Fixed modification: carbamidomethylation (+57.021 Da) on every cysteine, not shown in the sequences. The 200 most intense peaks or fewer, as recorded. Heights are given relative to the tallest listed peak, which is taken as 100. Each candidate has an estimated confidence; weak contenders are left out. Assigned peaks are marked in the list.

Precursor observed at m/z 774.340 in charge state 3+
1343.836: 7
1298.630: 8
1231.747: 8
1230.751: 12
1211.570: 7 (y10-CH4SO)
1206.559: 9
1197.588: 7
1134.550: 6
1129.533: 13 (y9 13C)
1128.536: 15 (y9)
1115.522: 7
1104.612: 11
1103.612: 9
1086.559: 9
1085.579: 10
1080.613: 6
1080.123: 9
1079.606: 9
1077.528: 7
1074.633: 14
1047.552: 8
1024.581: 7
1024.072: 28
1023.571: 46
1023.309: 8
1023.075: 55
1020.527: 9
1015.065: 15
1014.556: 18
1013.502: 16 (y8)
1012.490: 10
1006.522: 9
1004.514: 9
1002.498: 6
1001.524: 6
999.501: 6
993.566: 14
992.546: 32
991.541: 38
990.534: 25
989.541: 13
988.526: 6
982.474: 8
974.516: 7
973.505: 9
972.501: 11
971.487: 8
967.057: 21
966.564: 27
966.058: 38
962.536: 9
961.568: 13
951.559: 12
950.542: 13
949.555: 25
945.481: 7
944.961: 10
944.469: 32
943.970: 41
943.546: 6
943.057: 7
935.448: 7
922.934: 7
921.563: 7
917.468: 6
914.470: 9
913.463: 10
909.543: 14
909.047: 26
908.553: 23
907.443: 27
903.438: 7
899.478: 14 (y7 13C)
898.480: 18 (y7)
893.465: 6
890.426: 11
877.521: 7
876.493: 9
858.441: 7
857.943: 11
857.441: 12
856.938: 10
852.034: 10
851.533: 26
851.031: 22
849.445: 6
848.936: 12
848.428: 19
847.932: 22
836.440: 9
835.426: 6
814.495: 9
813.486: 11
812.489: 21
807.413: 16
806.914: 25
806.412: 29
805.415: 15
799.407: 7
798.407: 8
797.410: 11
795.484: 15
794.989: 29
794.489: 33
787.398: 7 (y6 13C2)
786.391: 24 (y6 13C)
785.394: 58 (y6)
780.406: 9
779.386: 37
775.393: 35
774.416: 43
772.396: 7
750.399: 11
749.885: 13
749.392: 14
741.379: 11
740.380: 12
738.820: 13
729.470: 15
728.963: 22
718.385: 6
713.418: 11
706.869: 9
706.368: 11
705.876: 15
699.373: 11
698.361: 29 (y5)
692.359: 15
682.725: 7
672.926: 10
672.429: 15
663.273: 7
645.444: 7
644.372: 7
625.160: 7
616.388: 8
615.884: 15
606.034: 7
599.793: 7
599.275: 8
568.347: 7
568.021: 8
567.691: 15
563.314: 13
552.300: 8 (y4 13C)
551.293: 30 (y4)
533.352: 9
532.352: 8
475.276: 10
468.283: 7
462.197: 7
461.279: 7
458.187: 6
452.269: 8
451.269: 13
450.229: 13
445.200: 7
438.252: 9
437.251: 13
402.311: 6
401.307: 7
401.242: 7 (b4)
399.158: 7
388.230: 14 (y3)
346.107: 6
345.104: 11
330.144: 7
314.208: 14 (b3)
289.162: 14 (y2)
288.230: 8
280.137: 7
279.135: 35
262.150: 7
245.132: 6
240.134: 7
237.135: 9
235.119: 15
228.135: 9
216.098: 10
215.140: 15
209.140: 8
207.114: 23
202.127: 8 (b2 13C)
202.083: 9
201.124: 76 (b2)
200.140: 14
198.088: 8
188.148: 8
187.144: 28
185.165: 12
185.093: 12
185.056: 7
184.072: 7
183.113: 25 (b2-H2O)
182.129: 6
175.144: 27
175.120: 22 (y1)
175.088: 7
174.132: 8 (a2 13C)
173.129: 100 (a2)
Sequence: TVISPDGECSM(+15.99)DDLSFYVNR
Estimated confidence: near certain
Lower-ranked matches: n/a
Mods: oxidation on M11
Chemical formula: C97H149N25O37S2
Calculated mass: 2319.9988 Da
From protein: A-kinase anchor protein 4 (AKAP4, A0A8U0MUB6)
Neutral mass: 2319.998 Da

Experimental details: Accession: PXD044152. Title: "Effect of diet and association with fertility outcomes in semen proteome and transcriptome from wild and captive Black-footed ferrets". Source organism: Mustela nigripes. The sample: material: semen (pooled by diet group); method: C18 nanoLC 60 min, Orbitrap Exploris 480, data-dependent acquisition. Enzymatic digestion was performed using trypsin.